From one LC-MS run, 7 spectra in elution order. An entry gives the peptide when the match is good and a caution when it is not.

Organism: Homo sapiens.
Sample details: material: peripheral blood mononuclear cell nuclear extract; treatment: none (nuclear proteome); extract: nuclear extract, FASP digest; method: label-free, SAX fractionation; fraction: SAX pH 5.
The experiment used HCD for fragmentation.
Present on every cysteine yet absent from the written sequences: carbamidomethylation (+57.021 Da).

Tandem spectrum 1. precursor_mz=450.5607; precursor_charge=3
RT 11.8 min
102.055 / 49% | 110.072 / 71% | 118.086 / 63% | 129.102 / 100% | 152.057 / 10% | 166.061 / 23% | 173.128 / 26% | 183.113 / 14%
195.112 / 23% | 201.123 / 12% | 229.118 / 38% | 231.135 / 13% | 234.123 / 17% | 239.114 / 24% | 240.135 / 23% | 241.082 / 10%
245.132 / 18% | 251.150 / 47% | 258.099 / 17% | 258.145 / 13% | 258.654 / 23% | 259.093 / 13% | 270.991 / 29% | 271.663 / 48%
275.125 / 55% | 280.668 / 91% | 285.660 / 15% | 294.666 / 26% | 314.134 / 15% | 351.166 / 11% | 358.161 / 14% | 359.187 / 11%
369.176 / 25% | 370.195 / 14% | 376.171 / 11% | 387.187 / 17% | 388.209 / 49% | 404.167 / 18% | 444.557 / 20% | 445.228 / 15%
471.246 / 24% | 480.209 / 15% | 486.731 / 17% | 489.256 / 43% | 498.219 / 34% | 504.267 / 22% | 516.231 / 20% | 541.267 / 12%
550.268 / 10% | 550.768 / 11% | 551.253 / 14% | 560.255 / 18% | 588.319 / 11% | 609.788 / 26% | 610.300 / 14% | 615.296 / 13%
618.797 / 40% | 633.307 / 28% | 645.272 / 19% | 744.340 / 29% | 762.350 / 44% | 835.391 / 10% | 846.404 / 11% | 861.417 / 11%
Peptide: IHHTVEEKEEV
ID confidence: 99%
Modifications: none | Error: -1.5 ppm | Protein match: Apoptotic chromatin condensation inducer in the nucleus (ACIN1, Q9UKV3) | Species: Homo sapiens
Ion assignments:
102.055 / 49% "Imm-E" | 110.072 / 71% "Imm-H" | 118.086 / 63% "y1" | 129.102 / 100% "unassigned" | 152.057 / 10% "unassigned" | 166.061 / 23% "unassigned" | 173.128 / 26% "int TV-CO" | 183.113 / 14% "int TV-H2O"
195.112 / 23% "unassigned" | 201.123 / 12% "int TV" | 229.118 / 38% "y2-H2O" | 231.135 / 13% "unassigned" | 234.123 / 17% "unassigned" | 239.114 / 24% "int HT" | 240.135 / 23% "int EK-H2O" | 241.082 / 10% "int EE-H2O"
245.132 / 18% "b4^2" | 251.150 / 47% "b2" | 258.099 / 17% "unassigned" | 258.145 / 13% "int EK" | 258.654 / 23% "unassigned" | 259.093 / 13% "int EE" | 270.991 / 29% "unassigned" | 271.663 / 48% "unassigned"
275.125 / 55% "int HH" | 280.668 / 91% "unassigned" | 285.660 / 15% "b5-H2O^2" | 294.666 / 26% "b5^2" | 314.134 / 15% "unassigned" | 351.166 / 11% "unassigned" | 358.161 / 14% "y3-H2O" | 359.187 / 11% "b6^2"
369.176 / 25% "int EEK-H2O" | 370.195 / 14% "b3-H2O" | 376.171 / 11% "y3" | 387.187 / 17% "int EEK" | 388.209 / 49% "b3" | 404.167 / 18% "unassigned" | 444.557 / 20% "precursor-H2O^3" | 445.228 / 15% "unassigned"
471.246 / 24% "b4-H2O" | 480.209 / 15% "unassigned" | 486.731 / 17% "unassigned" | 489.256 / 43% "b4" | 498.219 / 34% "unassigned" | 504.267 / 22% "y4" | 516.231 / 20% "int EEKE" | 541.267 / 12% "y9-H2O^2"
550.268 / 10% "y9^2" | 550.768 / 11% "y9^2+i" | 551.253 / 14% "unassigned" | 560.255 / 18% "unassigned" | 588.319 / 11% "b5" | 609.788 / 26% "y10-H2O^2" | 610.300 / 14% "unassigned" | 615.296 / 13% "y5-H2O"
618.797 / 40% "y10^2" | 633.307 / 28% "y5" | 645.272 / 19% "unassigned" | 744.340 / 29% "y6-H2O" | 762.350 / 44% "y6" | 835.391 / 10% "unassigned" | 846.404 / 11% "b7" | 861.417 / 11% "y7"

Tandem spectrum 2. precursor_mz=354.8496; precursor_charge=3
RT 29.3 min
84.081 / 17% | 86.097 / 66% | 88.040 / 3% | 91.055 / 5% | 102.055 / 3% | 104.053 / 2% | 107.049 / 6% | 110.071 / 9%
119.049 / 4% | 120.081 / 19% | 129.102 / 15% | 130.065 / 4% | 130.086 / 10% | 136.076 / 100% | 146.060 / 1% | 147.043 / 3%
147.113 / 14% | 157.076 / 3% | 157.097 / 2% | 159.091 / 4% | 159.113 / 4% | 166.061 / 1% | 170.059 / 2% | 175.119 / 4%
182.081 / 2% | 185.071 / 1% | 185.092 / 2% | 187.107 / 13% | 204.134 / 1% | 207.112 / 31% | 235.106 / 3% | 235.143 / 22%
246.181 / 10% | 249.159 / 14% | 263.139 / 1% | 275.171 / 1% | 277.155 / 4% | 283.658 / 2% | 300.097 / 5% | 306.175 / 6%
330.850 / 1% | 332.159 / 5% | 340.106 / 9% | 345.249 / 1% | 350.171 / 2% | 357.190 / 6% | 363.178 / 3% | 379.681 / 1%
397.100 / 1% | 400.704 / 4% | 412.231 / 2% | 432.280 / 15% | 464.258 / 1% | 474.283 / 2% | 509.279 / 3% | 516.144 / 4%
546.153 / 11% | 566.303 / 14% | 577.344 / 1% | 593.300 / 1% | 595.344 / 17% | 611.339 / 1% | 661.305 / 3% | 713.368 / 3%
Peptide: YVSFGPHAGK
ID confidence: 99%
Modifications: none | Error: -2.3 ppm | Protein match: Large ribosomal subunit protein eL14 (RPL14, P50914) | Species: Homo sapiens
Ion assignments:
84.081 / 17% "Imm-K-NH3" | 86.097 / 66% "unassigned" | 88.040 / 3% "unassigned" | 91.055 / 5% "unassigned" | 102.055 / 3% "unassigned" | 104.053 / 2% "unassigned" | 107.049 / 6% "unassigned" | 110.071 / 9% "Imm-H"
119.049 / 4% "unassigned" | 120.081 / 19% "Imm-F" | 129.102 / 15% "y1-H2O" | 130.065 / 4% "unassigned" | 130.086 / 10% "y1-NH3" | 136.076 / 100% "Imm-Y" | 146.060 / 1% "unassigned" | 147.043 / 3% "unassigned"
147.113 / 14% "y1" | 157.076 / 3% "unassigned" | 157.097 / 2% "unassigned" | 159.091 / 4% "unassigned" | 159.113 / 4% "unassigned" | 166.061 / 1% "unassigned" | 170.059 / 2% "unassigned" | 175.119 / 4% "unassigned"
182.081 / 2% "unassigned" | 185.071 / 1% "unassigned" | 185.092 / 2% "unassigned" | 187.107 / 13% "y2-NH3" | 204.134 / 1% "y2" | 207.112 / 31% "int SF-CO" | 235.106 / 3% "int SF" | 235.143 / 22% "a2"
246.181 / 10% "unassigned" | 249.159 / 14% "unassigned" | 263.139 / 1% "b2" | 275.171 / 1% "y3" | 277.155 / 4% "unassigned" | 283.658 / 2% "y6^2" | 300.097 / 5% "unassigned" | 306.175 / 6% "unassigned"
330.850 / 1% "unassigned" | 332.159 / 5% "b3-H2O" | 340.106 / 9% "unassigned" | 345.249 / 1% "unassigned" | 350.171 / 2% "b3" | 357.190 / 6% "y7^2" | 363.178 / 3% "int GPHA" | 379.681 / 1% "unassigned"
397.100 / 1% "unassigned" | 400.704 / 4% "y8^2" | 412.231 / 2% "y4" | 432.280 / 15% "unassigned" | 464.258 / 1% "unassigned" | 474.283 / 2% "unassigned" | 509.279 / 3% "y5" | 516.144 / 4% "unassigned"
546.153 / 11% "unassigned" | 566.303 / 14% "y6" | 577.344 / 1% "unassigned" | 593.300 / 1% "unassigned" | 595.344 / 17% "unassigned" | 611.339 / 1% "unassigned" | 661.305 / 3% "unassigned" | 713.368 / 3% "y7"

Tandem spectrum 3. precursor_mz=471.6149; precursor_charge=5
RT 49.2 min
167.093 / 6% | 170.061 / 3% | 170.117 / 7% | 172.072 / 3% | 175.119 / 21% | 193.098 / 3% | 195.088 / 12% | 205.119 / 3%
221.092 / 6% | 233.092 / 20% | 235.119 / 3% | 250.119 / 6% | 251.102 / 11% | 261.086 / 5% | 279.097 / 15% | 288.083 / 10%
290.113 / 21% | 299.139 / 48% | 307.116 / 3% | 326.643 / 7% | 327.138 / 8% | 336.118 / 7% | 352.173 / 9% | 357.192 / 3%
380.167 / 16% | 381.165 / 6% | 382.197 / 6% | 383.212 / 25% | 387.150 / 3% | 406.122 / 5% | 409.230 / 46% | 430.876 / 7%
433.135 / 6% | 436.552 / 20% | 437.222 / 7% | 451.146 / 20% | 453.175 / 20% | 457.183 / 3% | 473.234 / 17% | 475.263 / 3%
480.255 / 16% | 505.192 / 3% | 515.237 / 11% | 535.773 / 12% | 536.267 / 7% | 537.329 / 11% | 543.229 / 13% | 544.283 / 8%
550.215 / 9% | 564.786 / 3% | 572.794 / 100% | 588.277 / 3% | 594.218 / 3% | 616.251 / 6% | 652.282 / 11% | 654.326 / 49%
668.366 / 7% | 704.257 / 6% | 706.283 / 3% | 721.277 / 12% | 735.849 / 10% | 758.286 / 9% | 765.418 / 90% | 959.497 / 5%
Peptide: YDGDVGNYYYGQGHPMKPHR
ID confidence: 99%
Modifications: none | Error: +2.0 ppm | Protein match: Histone deacetylase 1 (HDAC1, Q13547) | Species: Homo sapiens
Ion assignments:
167.093 / 6% "int GH-CO" | 170.061 / 3% "unassigned" | 170.117 / 7% "unassigned" | 172.072 / 3% "int GN" | 175.119 / 21% "y1" | 193.098 / 3% "int YG-CO" | 195.088 / 12% "int GH" | 205.119 / 3% "y3^2"
221.092 / 6% "int YG" | 233.092 / 20% "unassigned" | 235.119 / 3% "int HP" | 250.119 / 6% "unassigned" | 251.102 / 11% "a2" | 261.086 / 5% "b2-H2O" | 279.097 / 15% "b2" | 288.083 / 10% "int DGD"
290.113 / 21% "unassigned" | 299.139 / 48% "unassigned" | 307.116 / 3% "unassigned" | 326.643 / 7% "unassigned" | 327.138 / 8% "unassigned" | 336.118 / 7% "b3" | 352.173 / 9% "unassigned" | 357.192 / 3% "int PMK"
380.167 / 16% "int GQGH" | 381.165 / 6% "unassigned" | 382.197 / 6% "y10^3" | 383.212 / 25% "y6^2" | 387.150 / 3% "int DGDV" | 406.122 / 5% "unassigned" | 409.230 / 46% "y3" | 430.876 / 7% "unassigned"
433.135 / 6% "b4-H2O" | 436.552 / 20% "y11^3" | 437.222 / 7% "unassigned" | 451.146 / 20% "b4" | 453.175 / 20% "unassigned" | 457.183 / 3% "unassigned" | 473.234 / 17% "unassigned" | 475.263 / 3% "unassigned"
480.255 / 16% "y8^2" | 505.192 / 3% "unassigned" | 515.237 / 11% "unassigned" | 535.773 / 12% "y9-NH3^2" | 536.267 / 7% "unassigned" | 537.329 / 11% "y4" | 543.229 / 13% "unassigned" | 544.283 / 8% "y9^2"
550.215 / 9% "b5" | 564.786 / 3% "unassigned" | 572.794 / 100% "y10^2" | 588.277 / 3% "unassigned" | 594.218 / 3% "unassigned" | 616.251 / 6% "unassigned" | 652.282 / 11% "unassigned" | 654.326 / 49% "y11^2"
668.366 / 7% "y5" | 704.257 / 6% "b7-NH3" | 706.283 / 3% "unassigned" | 721.277 / 12% "b7" | 735.849 / 10% "y12^2" | 758.286 / 9% "unassigned" | 765.418 / 90% "y6" | 959.497 / 5% "y8"

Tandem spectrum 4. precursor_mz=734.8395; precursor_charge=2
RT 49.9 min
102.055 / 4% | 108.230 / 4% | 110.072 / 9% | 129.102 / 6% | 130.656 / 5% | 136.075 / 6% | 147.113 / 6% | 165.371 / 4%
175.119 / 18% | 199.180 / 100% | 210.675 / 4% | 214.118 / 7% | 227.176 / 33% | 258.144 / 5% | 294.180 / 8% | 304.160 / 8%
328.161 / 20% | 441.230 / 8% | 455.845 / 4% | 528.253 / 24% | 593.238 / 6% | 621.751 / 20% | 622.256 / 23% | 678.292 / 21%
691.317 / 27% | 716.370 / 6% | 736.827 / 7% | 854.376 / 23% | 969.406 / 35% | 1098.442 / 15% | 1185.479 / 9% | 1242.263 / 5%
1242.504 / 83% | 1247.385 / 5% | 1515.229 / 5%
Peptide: LLGSEDYYSHER
ID confidence: 99%
Modifications: none | Error: +1.0 ppm | Protein match: Arylsulfatase B (ARSB, P15848) | Species: Homo sapiens
Ion assignments:
102.055 / 4% "Imm-E" | 108.230 / 4% "unassigned" | 110.072 / 9% "Imm-H" | 129.102 / 6% "unassigned" | 130.656 / 5% "unassigned" | 136.075 / 6% "Imm-Y" | 147.113 / 6% "unassigned" | 165.371 / 4% "unassigned"
175.119 / 18% "y1" | 199.180 / 100% "a2" | 210.675 / 4% "unassigned" | 214.118 / 7% "unassigned" | 227.176 / 33% "b2" | 258.144 / 5% "int LGS" | 294.180 / 8% "unassigned" | 304.160 / 8% "y2"
328.161 / 20% "unassigned" | 441.230 / 8% "unassigned" | 455.845 / 4% "unassigned" | 528.253 / 24% "y4" | 593.238 / 6% "y9^2" | 621.751 / 20% "y10^2" | 622.256 / 23% "y10^2+i" | 678.292 / 21% "y11^2"
691.317 / 27% "y5" | 716.370 / 6% "unassigned" | 736.827 / 7% "unassigned" | 854.376 / 23% "y6" | 969.406 / 35% "y7" | 1098.442 / 15% "y8" | 1185.479 / 9% "y9" | 1242.263 / 5% "unassigned"
1242.504 / 83% "y10" | 1247.385 / 5% "unassigned" | 1515.229 / 5% "unassigned"

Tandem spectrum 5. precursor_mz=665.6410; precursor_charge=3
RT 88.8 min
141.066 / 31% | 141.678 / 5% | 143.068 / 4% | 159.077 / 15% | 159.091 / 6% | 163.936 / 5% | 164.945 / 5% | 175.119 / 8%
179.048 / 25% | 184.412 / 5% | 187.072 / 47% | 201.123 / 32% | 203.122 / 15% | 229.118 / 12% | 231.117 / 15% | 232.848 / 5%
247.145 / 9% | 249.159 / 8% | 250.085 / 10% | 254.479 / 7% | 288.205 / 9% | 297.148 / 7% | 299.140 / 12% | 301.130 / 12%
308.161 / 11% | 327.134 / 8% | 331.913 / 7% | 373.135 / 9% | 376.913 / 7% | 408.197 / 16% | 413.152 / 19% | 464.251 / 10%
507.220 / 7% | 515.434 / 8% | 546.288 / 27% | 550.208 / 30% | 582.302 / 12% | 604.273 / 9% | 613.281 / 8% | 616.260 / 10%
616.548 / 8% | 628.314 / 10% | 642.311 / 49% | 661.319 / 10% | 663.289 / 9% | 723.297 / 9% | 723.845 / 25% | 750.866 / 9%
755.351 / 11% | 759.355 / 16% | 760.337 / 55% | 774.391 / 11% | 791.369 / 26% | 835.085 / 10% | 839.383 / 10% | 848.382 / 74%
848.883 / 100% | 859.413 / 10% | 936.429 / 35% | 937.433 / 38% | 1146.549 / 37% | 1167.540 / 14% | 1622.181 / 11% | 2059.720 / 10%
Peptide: ADIN[Deamidated]AVNEHGNVPLHYAC
ID confidence: 70%
Close rivals: ADINAVN[Deamidated]EHGNVPLHYAC [25%]
Positional isomers that this scan does not fully resolve.
Protein match: Scaffold protein ILK (ILK, Q13418) | Species: Homo sapiens
Ion assignments (first sequence):
141.066 / 31% "unassigned" | 141.678 / 5% "unassigned" | 143.068 / 4% "unassigned" | 159.077 / 15% "a2" | 159.091 / 6% "unassigned" | 163.936 / 5% "unassigned" | 164.945 / 5% "unassigned" | 175.119 / 8% "unassigned"
179.048 / 25% "y1" | 184.412 / 5% "unassigned" | 187.072 / 47% "b2" | 201.123 / 32% "unassigned" | 203.122 / 15% "unassigned" | 229.118 / 12% "unassigned" | 231.117 / 15% "unassigned" | 232.848 / 5% "unassigned"
247.145 / 9% "unassigned" | 249.159 / 8% "unassigned" | 250.085 / 10% "y2" | 254.479 / 7% "unassigned" | 288.205 / 9% "unassigned" | 297.148 / 7% "unassigned" | 299.140 / 12% "unassigned" | 301.130 / 12% "unassigned"
308.161 / 11% "unassigned" | 327.134 / 8% "unassigned" | 331.913 / 7% "unassigned" | 373.135 / 9% "unassigned" | 376.913 / 7% "unassigned" | 408.197 / 16% "int HGNV" | 413.152 / 19% "y3" | 464.251 / 10% "unassigned"
507.220 / 7% "y9-NH3^2" | 515.434 / 8% "unassigned" | 546.288 / 27% "unassigned" | 550.208 / 30% "y4" | 582.302 / 12% "int PLHYA" | 604.273 / 9% "unassigned" | 613.281 / 8% "unassigned" | 616.260 / 10% "unassigned"
616.548 / 8% "unassigned" | 628.314 / 10% "unassigned" | 642.311 / 49% "unassigned" | 661.319 / 10% "unassigned" | 663.289 / 9% "y5" | 723.297 / 9% "unassigned" | 723.845 / 25% "unassigned" | 750.866 / 9% "unassigned"
755.351 / 11% "y13^2" | 759.355 / 16% "unassigned" | 760.337 / 55% "y6" | 774.391 / 11% "unassigned" | 791.369 / 26% "unassigned" | 835.085 / 10% "unassigned" | 839.383 / 10% "y15-H2O^2" | 848.382 / 74% "y15^2"
848.883 / 100% "y15^2+i" | 859.413 / 10% "y7" | 936.429 / 35% "unassigned" | 937.433 / 38% "unassigned" | 1146.549 / 37% "unassigned" | 1167.540 / 14% "y10" | 1622.181 / 11% "unassigned" | 2059.720 / 10% "unassigned"

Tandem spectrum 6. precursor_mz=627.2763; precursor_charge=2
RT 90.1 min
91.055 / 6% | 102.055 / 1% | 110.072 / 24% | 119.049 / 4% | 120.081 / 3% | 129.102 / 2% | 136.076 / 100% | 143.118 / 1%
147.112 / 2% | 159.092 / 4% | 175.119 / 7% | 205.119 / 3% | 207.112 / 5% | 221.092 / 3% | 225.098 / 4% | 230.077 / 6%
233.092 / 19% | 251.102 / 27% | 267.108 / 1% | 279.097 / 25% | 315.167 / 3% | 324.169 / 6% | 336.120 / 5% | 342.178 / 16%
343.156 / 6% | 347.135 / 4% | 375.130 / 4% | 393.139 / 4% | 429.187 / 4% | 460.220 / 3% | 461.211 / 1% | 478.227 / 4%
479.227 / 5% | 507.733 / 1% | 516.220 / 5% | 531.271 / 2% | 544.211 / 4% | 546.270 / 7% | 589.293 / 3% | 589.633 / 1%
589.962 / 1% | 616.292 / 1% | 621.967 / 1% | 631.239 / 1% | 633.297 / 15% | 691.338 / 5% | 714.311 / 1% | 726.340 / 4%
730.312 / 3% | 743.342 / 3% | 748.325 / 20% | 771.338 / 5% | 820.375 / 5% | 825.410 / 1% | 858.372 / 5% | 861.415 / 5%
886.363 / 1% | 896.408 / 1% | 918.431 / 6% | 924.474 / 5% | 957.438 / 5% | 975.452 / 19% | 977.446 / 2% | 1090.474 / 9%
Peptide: YDGGLDSGFHSV
ID confidence: 99%
Modifications: none | Error: +1.6 ppm | Protein match: Leucine-rich repeat and calponin homology domain-containing protein 4 (LRCH4, O75427) | Species: Homo sapiens
Ion assignments:
91.055 / 6% "unassigned" | 102.055 / 1% "unassigned" | 110.072 / 24% "Imm-H" | 119.049 / 4% "unassigned" | 120.081 / 3% "Imm-F" | 129.102 / 2% "unassigned" | 136.076 / 100% "Imm-Y" | 143.118 / 1% "unassigned"
147.112 / 2% "unassigned" | 159.092 / 4% "unassigned" | 175.119 / 7% "unassigned" | 205.119 / 3% "y2" | 207.112 / 5% "unassigned" | 221.092 / 3% "unassigned" | 225.098 / 4% "int HS" | 230.077 / 6% "int DGG"
233.092 / 19% "unassigned" | 251.102 / 27% "a2" | 267.108 / 1% "unassigned" | 279.097 / 25% "b2" | 315.167 / 3% "unassigned" | 324.169 / 6% "y3-H2O" | 336.120 / 5% "b3" | 342.178 / 16% "y3"
343.156 / 6% "unassigned" | 347.135 / 4% "unassigned" | 375.130 / 4% "b4-H2O" | 393.139 / 4% "b4" | 429.187 / 4% "int SGFH" | 460.220 / 3% "unassigned" | 461.211 / 1% "unassigned" | 478.227 / 4% "unassigned"
479.227 / 5% "y10-H2O^2" | 507.733 / 1% "unassigned" | 516.220 / 5% "b10-H2O^2" | 531.271 / 2% "unassigned" | 544.211 / 4% "unassigned" | 546.270 / 7% "y5" | 589.293 / 3% "unassigned" | 589.633 / 1% "unassigned"
589.962 / 1% "unassigned" | 616.292 / 1% "unassigned" | 621.967 / 1% "unassigned" | 631.239 / 1% "unassigned" | 633.297 / 15% "y6" | 691.338 / 5% "unassigned" | 714.311 / 1% "unassigned" | 726.340 / 4% "unassigned"
730.312 / 3% "y7-H2O" | 743.342 / 3% "unassigned" | 748.325 / 20% "y7" | 771.338 / 5% "unassigned" | 820.375 / 5% "unassigned" | 825.410 / 1% "unassigned" | 858.372 / 5% "unassigned" | 861.415 / 5% "y8"
886.363 / 1% "unassigned" | 896.408 / 1% "unassigned" | 918.431 / 6% "y9" | 924.474 / 5% "unassigned" | 957.438 / 5% "y10-H2O" | 975.452 / 19% "y10" | 977.446 / 2% "unassigned" | 1090.474 / 9% "y11"

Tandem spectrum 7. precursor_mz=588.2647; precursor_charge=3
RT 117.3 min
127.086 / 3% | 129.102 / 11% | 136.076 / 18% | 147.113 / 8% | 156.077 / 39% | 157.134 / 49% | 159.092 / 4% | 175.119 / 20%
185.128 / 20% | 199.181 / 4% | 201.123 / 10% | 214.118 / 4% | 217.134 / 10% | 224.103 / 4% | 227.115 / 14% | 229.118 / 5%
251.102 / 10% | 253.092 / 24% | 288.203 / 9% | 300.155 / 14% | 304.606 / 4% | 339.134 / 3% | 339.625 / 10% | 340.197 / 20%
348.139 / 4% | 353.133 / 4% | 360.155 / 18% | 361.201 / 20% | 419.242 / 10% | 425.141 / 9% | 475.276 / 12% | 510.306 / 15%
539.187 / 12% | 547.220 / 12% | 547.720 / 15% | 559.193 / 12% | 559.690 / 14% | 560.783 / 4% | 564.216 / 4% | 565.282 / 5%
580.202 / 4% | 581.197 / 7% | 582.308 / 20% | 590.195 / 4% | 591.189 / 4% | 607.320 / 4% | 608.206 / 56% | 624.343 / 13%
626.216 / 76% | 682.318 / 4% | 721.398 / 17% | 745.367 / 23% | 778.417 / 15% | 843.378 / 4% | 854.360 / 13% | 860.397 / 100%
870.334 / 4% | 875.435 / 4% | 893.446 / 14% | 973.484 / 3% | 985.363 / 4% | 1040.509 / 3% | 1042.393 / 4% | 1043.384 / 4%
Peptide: DHGDNSPFDGPNGILAH
ID confidence: 99%
Modifications: none | Error: +0.9 ppm | Protein match: Neutrophil collagenase (MMP8, P22894) | Species: Homo sapiens
Ion assignments:
127.086 / 3% "unassigned" | 129.102 / 11% "unassigned" | 136.076 / 18% "unassigned" | 147.113 / 8% "unassigned" | 156.077 / 39% "y1" | 157.134 / 49% "int LA-CO" | 159.092 / 4% "unassigned" | 175.119 / 20% "unassigned"
185.128 / 20% "int LA" | 199.181 / 4% "unassigned" | 201.123 / 10% "unassigned" | 214.118 / 4% "unassigned" | 217.134 / 10% "unassigned" | 224.103 / 4% "unassigned" | 227.115 / 14% "y2" | 229.118 / 5% "unassigned"
251.102 / 10% "unassigned" | 253.092 / 24% "b2" | 288.203 / 9% "unassigned" | 300.155 / 14% "unassigned" | 304.606 / 4% "b6-H2O^2" | 339.134 / 3% "unassigned" | 339.625 / 10% "unassigned" | 340.197 / 20% "y3"
348.139 / 4% "unassigned" | 353.133 / 4% "b7-H2O^2" | 360.155 / 18% "int PFD" | 361.201 / 20% "y7^2" | 419.242 / 10% "unassigned" | 425.141 / 9% "b4" | 475.276 / 12% "unassigned" | 510.306 / 15% "y5"
539.187 / 12% "b5" | 547.220 / 12% "unassigned" | 547.720 / 15% "unassigned" | 559.193 / 12% "unassigned" | 559.690 / 14% "unassigned" | 560.783 / 4% "unassigned" | 564.216 / 4% "unassigned" | 565.282 / 5% "unassigned"
580.202 / 4% "unassigned" | 581.197 / 7% "unassigned" | 582.308 / 20% "unassigned" | 590.195 / 4% "unassigned" | 591.189 / 4% "unassigned" | 607.320 / 4% "y6-NH3" | 608.206 / 56% "b6-H2O" | 624.343 / 13% "y6"
626.216 / 76% "b6" | 682.318 / 4% "unassigned" | 721.398 / 17% "y7" | 745.367 / 23% "unassigned" | 778.417 / 15% "y8" | 843.378 / 4% "unassigned" | 854.360 / 13% "unassigned" | 860.397 / 100% "unassigned"
870.334 / 4% "b8" | 875.435 / 4% "y9-H2O" | 893.446 / 14% "y9" | 973.484 / 3% "unassigned" | 985.363 / 4% "b9" | 1040.509 / 3% "y10" | 1042.393 / 4% "b10" | 1043.384 / 4% "unassigned"